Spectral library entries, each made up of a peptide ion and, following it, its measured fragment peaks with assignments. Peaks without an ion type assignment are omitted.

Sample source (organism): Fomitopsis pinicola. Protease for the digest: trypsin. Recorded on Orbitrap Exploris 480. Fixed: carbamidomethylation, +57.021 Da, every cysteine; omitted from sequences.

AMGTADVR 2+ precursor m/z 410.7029
131.081,37 (internal GT-CO)
158.094,40 (y1-NH3)
159.077,45 (internal GT)
175.090,760 (a2)
175.119,287 (y1)
203.084,148 (b2)
257.161,51 (y2-NH3)
274.188,968 (y2)
288.122,32 (internal TAD)
345.144,31 (internal GTAD)
389.217,52 (y3)
460.253,97 (y4)
561.299,75 (y5)
600.309,172 (y6-H2O)
618.321,1000 (y6)
749.370,54 (y7)
Probability: 99%

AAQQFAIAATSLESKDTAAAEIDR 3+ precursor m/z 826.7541
120.081,101 (imm F)
143.082,493 (b2)
175.119,321 (y1)
185.129,121 (internal AI)
200.103,228 (internal AQ)
216.135,76 (internal SK)
219.114,123 (internal FA)
256.166,130 (internal AIA)
257.125,298 (internal QQ)
271.140,413 (b3)
276.132,80 (internal QF)
327.204,129 (internal AIAA)
332.198,92 (internal FAI)
347.172,114 (internal QFA)
373.191,94 (y7(2+))
399.201,196 (b4)
403.233,243 (y3)
529.247,153 (b5-NH3)
545.281,75 (y10(2+))
546.269,206 (b5)
585.307,132 (y5-H2O)
603.312,182 (y5)
617.300,159 (b6)
674.344,163 (y6)
745.393,137 (y7)
753.373,222 (y14(2+))
794.893,86 (y15-H2O(2+))
803.901,172 (y15(2+))
804.397,267 (y15(2+) 13C)
839.417,367 (y16(2+))
846.423,446 (y8)
865.932,237 (y17-H2O(2+))
874.937,1000 (y17(2+))
931.486,539 (y18(2+))
961.458,569 (y9)
967.004,654 (y19(2+))
1040.537,510 (y20(2+))
1089.555,228 (y10)
1096.054,204 (y21-NH3(2+))
1104.570,246 (y21(2+))
1176.583,621 (y11)
1305.642,417 (y12)
1418.706,161 (y13)
1505.750,388 (y14)
1677.853,106 (y16)
1748.877,172 (y17)
Probability: 99%

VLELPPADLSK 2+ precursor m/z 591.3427
129.103,125 (y1-H2O)
147.113,86 (y1)
185.165,514 (a2)
201.124,51 (internal LS)
213.160,542 (b2)
215.139,96 (internal LE-CO)
243.134,189 (internal LE)
342.203,241 (b3)
347.229,57 (y3)
364.203,145 (y7(2+))
381.177,84 (internal PPAD)
630.349,159 (y6)
727.397,1000 (y7)
840.478,63 (y8)
Probability: 99%

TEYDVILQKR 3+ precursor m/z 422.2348
136.076,688 (imm Y)
175.118,353 (y1)
185.166,134 (internal VI-CO)
187.108,193 (internal DV-CO)
203.102,929 (a2)
213.160,85 (internal VI)
215.103,112 (internal DV)
231.098,394 (b2)
251.103,140 (internal YD-CO)
272.684,66 (y4(2+))
279.098,358 (internal YD)
303.215,150 (y2)
329.224,182 (y5(2+))
378.167,151 (internal YDV)
378.757,143 (y6(2+))
431.276,318 (y3)
436.273,224 (y7(2+))
517.803,169 (y8(2+))
544.356,1000 (y4)
657.440,706 (y5)
756.510,383 (y6)
871.540,340 (y7)
Probability: 99%